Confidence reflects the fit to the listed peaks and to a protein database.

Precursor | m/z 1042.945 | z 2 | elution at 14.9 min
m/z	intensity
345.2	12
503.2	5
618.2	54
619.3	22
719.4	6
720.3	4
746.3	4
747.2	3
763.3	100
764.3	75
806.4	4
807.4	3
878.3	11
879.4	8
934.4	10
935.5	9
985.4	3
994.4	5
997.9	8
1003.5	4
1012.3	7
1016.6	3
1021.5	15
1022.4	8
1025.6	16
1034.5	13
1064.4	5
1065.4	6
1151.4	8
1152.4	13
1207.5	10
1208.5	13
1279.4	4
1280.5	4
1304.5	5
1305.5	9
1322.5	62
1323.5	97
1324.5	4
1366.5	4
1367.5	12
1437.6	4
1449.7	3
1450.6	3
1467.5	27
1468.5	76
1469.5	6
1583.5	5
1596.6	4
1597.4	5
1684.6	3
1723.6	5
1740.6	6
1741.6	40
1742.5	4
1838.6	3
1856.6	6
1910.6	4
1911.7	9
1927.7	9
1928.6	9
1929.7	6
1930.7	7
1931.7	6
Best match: (tmt)-DGTDTSQSGEDGGC(cam)WQR, almost certain
PTMs: a TMT 6/10/11-plex tag on the N-terminus and carbamidomethylation on C14
Calculated monoisotopic mass: 2083.8704 Da
Intensity explained: 45%
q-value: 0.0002
Protein match: Bromodomain-containing protein 7 (BRD7, Q9NPI1)
Location: 258-274
Measured neutral mass: 2083.875 Da
Marked peaks: b1 345.2, b3 503.2, b4 618.2, b4 isotope 619.3, b5 719.4, y6-NH3 746.3, y6 763.3, b6 806.4, y7 878.3, b7 934.4, b8-H2O 1003.5, b8 1021.5, b8 isotope 1022.4, y9 1064.4, y10 1151.4, b10 1207.5, y11 1279.4, b11-H2O 1304.5, b11-NH3 1305.5, b11 1322.5, y12 1366.5, y13-NH3 1450.6, y13 1467.5, b14 1596.6, b14 isotope 1597.4, y16-NH3 1723.6, y16 1740.6, b16 1910.6

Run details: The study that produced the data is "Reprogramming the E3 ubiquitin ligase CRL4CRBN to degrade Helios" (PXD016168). Species sampled: Homo sapiens. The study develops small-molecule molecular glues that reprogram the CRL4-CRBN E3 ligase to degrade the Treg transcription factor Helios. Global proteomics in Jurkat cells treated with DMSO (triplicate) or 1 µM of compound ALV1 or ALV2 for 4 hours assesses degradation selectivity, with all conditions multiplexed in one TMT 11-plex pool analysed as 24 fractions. Experimental condition: run type: fraction series; strain: Jurkat; material: cells; health: T-cell acute lymphoblastic leukemia cell line; time: 4 hours; tmt channels: vehicle (DMSO) x3, ALV1 1 µM, ALV2 1 µM; fraction: 1. Protease for the digest: trypsin. The mass spectrometer used was Orbitrap Fusion Lumos, with CID as the fragmentation method. Low-resolution MS/MS; allow 0.5 m/z on fragment masses.